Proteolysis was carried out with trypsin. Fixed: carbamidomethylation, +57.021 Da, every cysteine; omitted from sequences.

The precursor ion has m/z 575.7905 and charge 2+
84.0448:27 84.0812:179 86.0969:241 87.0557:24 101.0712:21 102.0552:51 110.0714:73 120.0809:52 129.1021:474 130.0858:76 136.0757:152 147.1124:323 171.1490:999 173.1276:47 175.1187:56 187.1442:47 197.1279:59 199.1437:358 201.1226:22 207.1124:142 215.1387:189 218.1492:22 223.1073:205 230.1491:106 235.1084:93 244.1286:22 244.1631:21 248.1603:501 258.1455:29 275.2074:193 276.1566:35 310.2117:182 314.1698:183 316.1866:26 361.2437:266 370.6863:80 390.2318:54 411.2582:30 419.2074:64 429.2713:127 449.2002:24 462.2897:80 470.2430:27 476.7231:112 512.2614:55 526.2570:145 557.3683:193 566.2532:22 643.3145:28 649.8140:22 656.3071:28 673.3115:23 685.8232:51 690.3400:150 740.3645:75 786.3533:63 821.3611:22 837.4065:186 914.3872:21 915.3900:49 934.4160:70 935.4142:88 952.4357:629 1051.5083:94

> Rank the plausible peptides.
VVDFNGEDKK, 99%

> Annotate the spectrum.
- 147.11: y1+
- 275.21: y2+
- 390.23: y3+
- 690.34: y6+
- 837.41: y7+
- 419.21: y7++
- 952.44: y8+
- 476.72: y8++
- 1051.51: y9+
- 526.26: y9++
- 199.14: b2+
- 314.17: b3+
- 129.10: y1-H2O+
- 130.09: y1-NH3+
- 673.31: y6-NH3+
- 934.42: y8-H2O+
- 935.41: y8-NH3+
- 171.15: a2+
- 244.13: DK internal
- 84.04: E-H2O immonium
- 84.08: K-NH3 immonium
- 87.06: N immonium
- 102.06: E immonium
- 120.08: F immonium